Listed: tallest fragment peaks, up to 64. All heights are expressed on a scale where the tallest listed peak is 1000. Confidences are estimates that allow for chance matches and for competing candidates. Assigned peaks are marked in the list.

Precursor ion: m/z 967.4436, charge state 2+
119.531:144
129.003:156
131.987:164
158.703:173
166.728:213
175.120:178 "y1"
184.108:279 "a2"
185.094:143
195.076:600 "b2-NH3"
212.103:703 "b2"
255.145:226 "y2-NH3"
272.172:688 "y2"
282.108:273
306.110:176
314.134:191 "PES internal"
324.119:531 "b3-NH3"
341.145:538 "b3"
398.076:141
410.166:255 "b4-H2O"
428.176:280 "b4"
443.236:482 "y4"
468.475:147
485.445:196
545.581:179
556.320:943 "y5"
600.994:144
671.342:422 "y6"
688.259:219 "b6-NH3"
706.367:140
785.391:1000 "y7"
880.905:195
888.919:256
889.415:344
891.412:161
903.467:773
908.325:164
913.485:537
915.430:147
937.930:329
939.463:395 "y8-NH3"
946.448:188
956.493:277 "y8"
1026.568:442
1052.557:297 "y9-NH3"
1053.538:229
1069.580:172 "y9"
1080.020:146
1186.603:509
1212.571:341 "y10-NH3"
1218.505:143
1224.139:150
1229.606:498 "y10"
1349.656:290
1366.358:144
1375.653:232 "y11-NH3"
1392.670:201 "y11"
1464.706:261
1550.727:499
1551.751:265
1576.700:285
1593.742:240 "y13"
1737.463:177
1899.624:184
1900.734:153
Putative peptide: NPESNYC(cam)LK(carb)NDLGNPR, 99%
Molecular formula: C79H124N26O29S; Error: -1.1 ppm; Matched intensity: 52%; Observed mass: 1932.873 Da; Order not shown by the fragments: N1-P2, G13-N14

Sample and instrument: The sample was prepared from Homo sapiens. Sample conditions: clinical group: histologically normal; time: adult; material: liver; extract: SDS-PAGE gel protein fractionation; method: gel fractionation, LTQ Orbitrap Velos; fraction: 06. Enzymatic digestion was performed using trypsin. Frag. method: HCD.